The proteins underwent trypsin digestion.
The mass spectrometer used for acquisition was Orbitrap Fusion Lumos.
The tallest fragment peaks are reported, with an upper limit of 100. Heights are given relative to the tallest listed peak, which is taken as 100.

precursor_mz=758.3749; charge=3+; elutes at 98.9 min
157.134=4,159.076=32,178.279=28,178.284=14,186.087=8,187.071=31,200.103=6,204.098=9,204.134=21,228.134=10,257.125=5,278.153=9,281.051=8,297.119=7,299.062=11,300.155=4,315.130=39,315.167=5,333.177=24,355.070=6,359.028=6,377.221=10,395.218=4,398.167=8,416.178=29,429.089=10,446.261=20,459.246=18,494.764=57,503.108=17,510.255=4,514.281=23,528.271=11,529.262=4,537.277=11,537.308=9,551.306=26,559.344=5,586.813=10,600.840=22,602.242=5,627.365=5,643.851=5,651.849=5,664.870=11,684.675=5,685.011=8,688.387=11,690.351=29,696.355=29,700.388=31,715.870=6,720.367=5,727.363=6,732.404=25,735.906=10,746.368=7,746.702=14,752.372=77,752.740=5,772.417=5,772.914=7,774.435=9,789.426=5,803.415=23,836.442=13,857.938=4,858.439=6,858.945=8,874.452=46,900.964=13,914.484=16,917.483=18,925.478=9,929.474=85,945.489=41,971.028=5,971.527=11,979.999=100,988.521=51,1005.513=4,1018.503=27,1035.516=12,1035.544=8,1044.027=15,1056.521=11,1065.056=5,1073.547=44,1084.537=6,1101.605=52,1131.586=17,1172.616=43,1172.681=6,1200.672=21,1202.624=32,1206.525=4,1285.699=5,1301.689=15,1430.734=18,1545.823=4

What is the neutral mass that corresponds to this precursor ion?
The neutral mass is 2272.103 Da, from (m/z − 1.00728) × 3.

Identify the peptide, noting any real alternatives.
DAQTGEQIEVALDEFIHVMK (99%)

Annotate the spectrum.
m/z 979.999: y17(2+)
m/z 929.474: y16(2+)
m/z 752.372: parent-H2O(3+)
m/z 315.130: b3
m/z 1202.624: y10
m/z 159.076: a2
m/z 187.071: b2
m/z 416.178: b4
m/z 696.355: y18(3+)
m/z 1018.503: y8
m/z 514.281: y4
m/z 1430.734: y12
m/z 1131.586: y9
m/z 1301.689: y11
m/z 1044.027: y18(2+)
m/z 900.964: y15(2+)
m/z 836.442: y14(2+)
m/z 1035.516: y18-NH3(2+)
m/z 377.221: y3
m/z 278.153: y2
m/z 774.435: y6
m/z 398.167: b4-H2O
m/z 297.119: b3-H2O
m/z 772.914: y13(2+) isotope
m/z 715.870: y12(2+)
m/z 627.365: y5
m/z 602.242: b6
m/z 772.417: y13(2+)
m/z 300.155: EVA internal